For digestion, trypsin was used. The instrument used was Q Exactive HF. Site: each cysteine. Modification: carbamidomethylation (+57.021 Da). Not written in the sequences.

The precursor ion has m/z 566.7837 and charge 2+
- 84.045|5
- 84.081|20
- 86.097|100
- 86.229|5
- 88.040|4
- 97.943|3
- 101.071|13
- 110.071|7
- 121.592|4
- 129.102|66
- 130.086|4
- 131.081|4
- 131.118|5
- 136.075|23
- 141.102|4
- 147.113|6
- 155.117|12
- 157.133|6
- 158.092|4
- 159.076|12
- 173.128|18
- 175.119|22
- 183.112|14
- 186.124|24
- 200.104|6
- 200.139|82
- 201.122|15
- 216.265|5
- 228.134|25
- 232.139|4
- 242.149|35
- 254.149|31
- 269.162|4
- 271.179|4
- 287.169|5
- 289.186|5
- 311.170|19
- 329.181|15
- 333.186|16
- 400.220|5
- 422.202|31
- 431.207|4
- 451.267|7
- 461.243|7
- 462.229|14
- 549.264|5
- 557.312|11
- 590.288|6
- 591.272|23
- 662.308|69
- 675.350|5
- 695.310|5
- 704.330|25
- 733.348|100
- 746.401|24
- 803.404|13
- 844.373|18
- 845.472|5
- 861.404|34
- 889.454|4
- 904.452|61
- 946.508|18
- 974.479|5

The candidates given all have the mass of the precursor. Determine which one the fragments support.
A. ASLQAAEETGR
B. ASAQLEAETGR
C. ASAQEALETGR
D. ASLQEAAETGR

Choice A, ASLQAAEETGR. How many b and y ions does each candidate match? 12 for A, 7 for B, 6 for C and 10 for D.

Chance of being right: 0.99
What each peak is: y7 at 733.348; immonium L/I at 86.097; y6 at 662.308; internal-LQ at 242.149; y8 at 861.404; b3-H2O at 254.149; y8-H2O 2+ at 422.202; y5 at 591.272; y1 at 175.119; y8-NH3 at 844.373; internal-SL-CO at 173.128; y3 at 333.186; internal-SL at 201.122; y4 at 462.229; internal-SL-H2O at 183.112; immonium Q at 101.071; b2 at 159.076; internal-QA at 200.104; y9 at 974.479; immonium E-H2O at 84.045; b4 at 400.220; y1-NH3 at 158.092; a2 at 131.081; y2 at 232.139; y8 2+ at 431.207
Probably mixed in: NITVNEAQSR (2+, m/z 566.29): b2 at 228.134; b3 at 329.181; y4 at 461.243; y5 at 590.288; y6 at 704.330; y7 at 803.404; y8 at 904.452